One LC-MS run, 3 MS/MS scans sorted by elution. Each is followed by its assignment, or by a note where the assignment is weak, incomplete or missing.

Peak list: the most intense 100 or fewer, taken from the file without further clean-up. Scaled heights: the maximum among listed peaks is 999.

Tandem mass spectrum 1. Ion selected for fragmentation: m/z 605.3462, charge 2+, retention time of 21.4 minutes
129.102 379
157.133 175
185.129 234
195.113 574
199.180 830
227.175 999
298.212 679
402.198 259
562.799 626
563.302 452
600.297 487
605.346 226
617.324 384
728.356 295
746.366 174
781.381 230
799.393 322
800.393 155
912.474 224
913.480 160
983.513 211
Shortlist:
1. LLALAE[-18.0106]PTSNAK (prob. 35%)
Peak annotations: y6 at 617.324; y7 at 728.356; y8 at 799.393; y9 at 912.474; y10 at 983.513; b2 at 227.175; b3 at 298.212; y1-H2O at 129.102; y4-NH3 at 402.198; y6-NH3 at 600.297; y8-H2O at 781.381; a2 at 199.180; prec++ at 605.346; LA-CO internal at 157.133; LA internal at 185.129; y8 M+1 at 800.393; y9 M+1 at 913.480

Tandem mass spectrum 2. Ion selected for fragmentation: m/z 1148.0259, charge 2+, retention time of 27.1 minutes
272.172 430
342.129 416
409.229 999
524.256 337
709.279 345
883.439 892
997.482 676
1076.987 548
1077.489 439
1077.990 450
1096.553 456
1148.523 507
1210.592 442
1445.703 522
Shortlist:
1. AAPDEYGFYANVNPYVDHPR (prob. 90%)
Peak annotations: y2 at 272.172; y3 at 409.229; y4 at 524.256; y7 at 883.439; y8 at 997.482; y9 at 1096.553; y10 at 1210.592; y18++ at 1076.987; PDE internal at 342.129; PDEYGF internal at 709.279; y18++ M+1 at 1077.489; y18++ M+2 at 1077.990

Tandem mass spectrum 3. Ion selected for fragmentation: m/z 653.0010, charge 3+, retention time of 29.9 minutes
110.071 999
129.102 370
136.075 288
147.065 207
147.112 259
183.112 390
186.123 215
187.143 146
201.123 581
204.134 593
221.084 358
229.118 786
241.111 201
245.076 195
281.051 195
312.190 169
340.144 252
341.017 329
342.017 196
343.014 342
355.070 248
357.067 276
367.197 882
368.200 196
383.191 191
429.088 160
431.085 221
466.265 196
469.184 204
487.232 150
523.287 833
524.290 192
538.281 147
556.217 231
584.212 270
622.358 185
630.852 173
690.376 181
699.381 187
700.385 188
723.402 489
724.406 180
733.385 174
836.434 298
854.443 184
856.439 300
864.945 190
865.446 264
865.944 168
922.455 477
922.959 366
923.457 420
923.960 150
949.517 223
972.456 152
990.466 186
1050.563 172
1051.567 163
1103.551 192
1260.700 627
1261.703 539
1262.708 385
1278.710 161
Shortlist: unknown

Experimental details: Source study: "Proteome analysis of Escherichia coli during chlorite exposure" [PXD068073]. Species sampled: Escherichia coli. Purified Spy bands digested with trypsin (SP3), SPE cleanup, 20 ng peptides; Vanquish Neo nanoLC, AuroraXT C18 column, 35 min gradient, Orbitrap Astral DDA. The proteins were cleaved with trypsin. Acquired on Orbitrap Astral.